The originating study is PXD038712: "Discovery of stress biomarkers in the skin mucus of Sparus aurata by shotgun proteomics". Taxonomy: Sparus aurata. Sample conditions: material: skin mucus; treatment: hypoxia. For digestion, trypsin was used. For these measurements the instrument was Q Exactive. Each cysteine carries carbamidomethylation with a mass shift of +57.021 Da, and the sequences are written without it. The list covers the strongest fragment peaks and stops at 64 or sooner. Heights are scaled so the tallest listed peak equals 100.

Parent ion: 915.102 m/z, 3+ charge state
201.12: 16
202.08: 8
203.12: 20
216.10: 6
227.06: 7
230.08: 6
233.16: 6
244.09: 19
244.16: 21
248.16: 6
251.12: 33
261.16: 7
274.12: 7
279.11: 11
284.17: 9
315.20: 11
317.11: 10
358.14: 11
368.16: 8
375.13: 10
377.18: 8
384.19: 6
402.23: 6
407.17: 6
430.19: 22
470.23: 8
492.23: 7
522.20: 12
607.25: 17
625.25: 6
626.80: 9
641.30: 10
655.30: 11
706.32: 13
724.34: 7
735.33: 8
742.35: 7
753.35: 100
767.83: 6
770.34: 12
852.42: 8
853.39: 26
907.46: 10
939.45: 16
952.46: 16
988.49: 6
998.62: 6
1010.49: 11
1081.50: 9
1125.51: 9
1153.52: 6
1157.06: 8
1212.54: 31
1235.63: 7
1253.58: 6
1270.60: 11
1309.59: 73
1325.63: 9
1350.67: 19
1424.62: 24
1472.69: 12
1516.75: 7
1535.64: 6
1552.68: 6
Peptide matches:
#1 LSNDPGWSNVTVFLSDASVPGEGEHK as its M+1 isotope | 85%
Mods: none | Chemical formula: C120H180N32O42 | Calculated monoisotopic mass: 2741.2933 Da | Share of listed intensity explained: 42% | Cleavages seen: 13 of 25 | Protein: 5'-3' exoribonuclease (XRN2, A0A671WZZ8) | Position in protein: 182-207 | Organism: Sparus aurata | Observed mass: 2742.284 Da (M+1 peak) | Order not shown by the fragments: L1-S2, N3-D4, P5-W7, S8-V12, P20-E22, G23-E24, H25-K26
Interpreted peaks:
284.17 → y2 +HK
470.23 → y4 +GE
753.35 → y7 +PGE
377.18 → y7²⁺
852.42 → y8 +V
939.45 → y9 +S
1010.49 → y10 +A
1125.51 → y11 +D
1212.54 → y12 +S
1325.63 → y13 +L
1472.69 → y14 +F
1157.06 → y22²⁺
201.12 → b2 +LS
430.19 → b4 +ND
770.34 → b7 +PGW
1270.60 → b12
735.33 → y7-H2O
1153.52 → b11-H2O
1253.58 → b12-NH3
742.35 → a7
244.09 → GEG internal
317.11 → SND internal
641.30 → PGWSNV internal